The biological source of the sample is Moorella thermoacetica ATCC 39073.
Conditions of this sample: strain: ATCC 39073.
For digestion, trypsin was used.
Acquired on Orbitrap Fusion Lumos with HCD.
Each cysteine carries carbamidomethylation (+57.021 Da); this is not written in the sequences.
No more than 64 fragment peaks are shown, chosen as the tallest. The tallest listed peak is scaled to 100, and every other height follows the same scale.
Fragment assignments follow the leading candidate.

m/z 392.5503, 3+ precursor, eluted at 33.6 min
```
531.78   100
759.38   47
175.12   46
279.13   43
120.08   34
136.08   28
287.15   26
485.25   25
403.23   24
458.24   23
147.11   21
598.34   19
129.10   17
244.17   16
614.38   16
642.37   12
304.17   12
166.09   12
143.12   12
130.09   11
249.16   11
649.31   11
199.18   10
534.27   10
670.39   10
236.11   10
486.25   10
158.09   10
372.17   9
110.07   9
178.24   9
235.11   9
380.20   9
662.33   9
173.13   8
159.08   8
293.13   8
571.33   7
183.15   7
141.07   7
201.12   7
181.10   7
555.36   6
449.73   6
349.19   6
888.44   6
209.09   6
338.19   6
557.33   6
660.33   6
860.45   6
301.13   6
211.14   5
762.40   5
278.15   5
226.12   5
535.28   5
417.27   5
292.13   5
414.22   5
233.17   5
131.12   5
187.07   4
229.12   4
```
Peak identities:
175.12 y1 +R
304.17 y2 +E
403.23 y3 +V
534.27 y4 +M
662.33 y6 +GA
759.38 y7 +P
380.20 y7^2
458.24 y8^2 +R
531.78 y9^2 +F
417.27 b3 +LFR
571.33 b5 +PG
642.37 b6 +A
158.09 y1-NH3
449.73 y8-NH3^2
233.17 a2
614.38 a6
201.12 int VE-CO
226.12 int PGA
229.12 int VE
120.08 Imm-F
Sequence: LFRPGAMVER
Probability: 0.99
Modified residues: none
Molecular formula: C52H86N16O13S
Calculated monoisotopic mass: 1174.6281 Da
Precursor error: +0.8 ppm
Bond coverage: 9 of 9
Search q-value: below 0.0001
Stretches of unproven order: none